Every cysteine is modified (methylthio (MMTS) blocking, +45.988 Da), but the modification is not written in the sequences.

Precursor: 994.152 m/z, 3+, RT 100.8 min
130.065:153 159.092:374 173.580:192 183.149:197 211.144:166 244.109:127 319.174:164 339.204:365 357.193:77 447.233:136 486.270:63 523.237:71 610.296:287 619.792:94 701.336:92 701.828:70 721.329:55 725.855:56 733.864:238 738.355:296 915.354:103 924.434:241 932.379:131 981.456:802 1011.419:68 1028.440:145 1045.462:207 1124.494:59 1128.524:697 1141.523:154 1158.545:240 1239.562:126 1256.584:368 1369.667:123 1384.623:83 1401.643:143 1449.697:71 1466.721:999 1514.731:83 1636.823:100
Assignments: immonium W (159.092); internal-LP-CO (183.149); internal-LP (211.144); internal-WG (244.109); y3 (319.174); internal-PLQ (339.204); internal-LWG (357.193); y4 (447.233); internal-PLQF (486.270); y5 (610.296); y10-H2O^2 (619.792); y6-NH3 (721.329); y12^2 (733.864); y6 (738.355); b8-NH3 (915.354); y7 (924.434); b8 (932.379); y8 (981.456); b9-NH3 (1028.440); b9 (1045.462); y9 (1128.524); b10-NH3 (1141.523); b10 (1158.545); y10-NH3 (1239.562); y10 (1256.584); y11 (1369.667); b12-NH3 (1384.623); b12 (1401.643); y12-NH3 (1449.697); y12 (1466.721); b13 (1514.731); y14 (1636.823)
Top candidate: YGPENEQNLLWGLPLQFGWQYQSGR
Estimated confidence: 99%
Molecular formula: C138H194N36O39 | Observed mass: 2979.434 Da | Order taken from the database: Y1-N8, S23-R25

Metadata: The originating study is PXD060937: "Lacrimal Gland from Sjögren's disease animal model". The material is from Mus musculus. Conditions of this sample: material: lacrimal gland; strain: NOR/LtJ (NOD-derived); health: Sjögren's disease model (dry eye); time: 38 weeks of age; extract: urea lysate, S-Trap tryptic digest. Digest: trypsin. Instrument: Orbitrap Fusion ETD, HCD.